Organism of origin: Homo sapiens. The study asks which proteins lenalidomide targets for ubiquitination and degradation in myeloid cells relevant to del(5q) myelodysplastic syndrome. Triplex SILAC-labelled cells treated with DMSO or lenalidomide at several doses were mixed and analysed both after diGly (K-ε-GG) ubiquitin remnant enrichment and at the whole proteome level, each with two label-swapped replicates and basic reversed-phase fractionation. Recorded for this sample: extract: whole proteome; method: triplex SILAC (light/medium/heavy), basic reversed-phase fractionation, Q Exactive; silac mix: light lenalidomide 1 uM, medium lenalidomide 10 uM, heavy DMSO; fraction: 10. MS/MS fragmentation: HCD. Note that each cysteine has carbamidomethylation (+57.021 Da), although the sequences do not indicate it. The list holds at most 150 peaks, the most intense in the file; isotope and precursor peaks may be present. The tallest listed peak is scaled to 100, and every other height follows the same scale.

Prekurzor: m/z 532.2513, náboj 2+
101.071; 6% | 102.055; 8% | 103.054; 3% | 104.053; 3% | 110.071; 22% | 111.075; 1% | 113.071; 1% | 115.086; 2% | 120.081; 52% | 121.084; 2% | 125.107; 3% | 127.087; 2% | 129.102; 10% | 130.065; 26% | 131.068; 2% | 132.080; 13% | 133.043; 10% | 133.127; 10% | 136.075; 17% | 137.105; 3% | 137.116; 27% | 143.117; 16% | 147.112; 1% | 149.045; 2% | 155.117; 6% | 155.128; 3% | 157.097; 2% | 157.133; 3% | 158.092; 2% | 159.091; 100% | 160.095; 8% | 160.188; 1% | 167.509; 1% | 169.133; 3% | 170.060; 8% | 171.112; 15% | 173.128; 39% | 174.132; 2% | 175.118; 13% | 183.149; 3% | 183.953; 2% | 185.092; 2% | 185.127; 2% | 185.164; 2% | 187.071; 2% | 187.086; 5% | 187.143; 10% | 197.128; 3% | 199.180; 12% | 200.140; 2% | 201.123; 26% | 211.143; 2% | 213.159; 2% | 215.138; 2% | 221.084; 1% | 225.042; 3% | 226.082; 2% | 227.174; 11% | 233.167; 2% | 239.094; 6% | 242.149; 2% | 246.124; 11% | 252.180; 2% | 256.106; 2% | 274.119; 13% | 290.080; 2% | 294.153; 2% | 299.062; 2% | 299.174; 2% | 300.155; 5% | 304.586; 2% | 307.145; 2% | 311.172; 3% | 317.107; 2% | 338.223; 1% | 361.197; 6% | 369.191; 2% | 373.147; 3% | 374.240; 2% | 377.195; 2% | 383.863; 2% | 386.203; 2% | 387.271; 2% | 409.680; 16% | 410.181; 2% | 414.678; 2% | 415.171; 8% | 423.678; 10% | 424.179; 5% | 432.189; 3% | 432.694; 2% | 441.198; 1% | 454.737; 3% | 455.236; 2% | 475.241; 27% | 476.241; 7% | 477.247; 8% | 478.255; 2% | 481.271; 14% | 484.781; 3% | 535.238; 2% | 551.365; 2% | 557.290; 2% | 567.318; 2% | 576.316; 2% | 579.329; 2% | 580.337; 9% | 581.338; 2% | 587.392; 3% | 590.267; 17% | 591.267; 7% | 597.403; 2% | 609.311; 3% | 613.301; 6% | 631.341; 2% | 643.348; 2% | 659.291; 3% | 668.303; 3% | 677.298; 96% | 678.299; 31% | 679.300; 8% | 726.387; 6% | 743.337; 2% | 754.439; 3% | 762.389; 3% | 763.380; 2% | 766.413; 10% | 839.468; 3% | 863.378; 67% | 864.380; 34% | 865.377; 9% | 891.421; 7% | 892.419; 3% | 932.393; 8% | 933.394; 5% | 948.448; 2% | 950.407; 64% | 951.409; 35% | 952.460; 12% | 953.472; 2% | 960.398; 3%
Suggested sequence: LSWSDNWR
Chance of being right: 0.99
PTMs: none
Molecular formula: C48H66N14O14
Theoretical neutral mass: 1062.4883 Da
Cleavages seen: 7 of 7
From protein: 5'(3')-deoxyribonucleotidase, cytosolic type (NT5C, Q8TCD5)
Residues: 181-188
Species: Homo sapiens
Stretches of unproven order: none
Assignments:
| m/z | ion |
|---|---|
| 158.092 | y1-NH3 |
| 159.091 | Imm-W |
| 160.095 | Imm-W+i |
| 173.128 | a2 |
| 174.132 | a2+i |
| 175.118 | y1 |
| 201.123 | b2 |
| 246.124 | internal-SW-CO |
| 256.106 | internal-SW-H2O |
| 274.119 | internal-SW |
| 317.107 | internal-SDN |
| 361.197 | y2 |
| 369.191 | b3-H2O |
| 423.678 | y6-NH3²⁺ |
| 424.179 | y6-NH3²⁺+i |
| 432.189 | y6²⁺ |
| 432.694 | y6²⁺+i |
| 475.241 | y3 |
| 476.241 | y3+i |
| 590.267 | y4 |
| 591.267 | y4+i |
| 659.291 | y5-H2O |
| 677.298 | y5 |
| 678.299 | y5+i |
| 679.300 | y5+2i |
| 863.378 | y6 |
| 864.380 | y6+i |
| 865.377 | y6+2i |
| 932.393 | y7-H2O |
| 933.394 | y7-H2O+i |
| 950.407 | y7 |
| 951.409 | y7+i |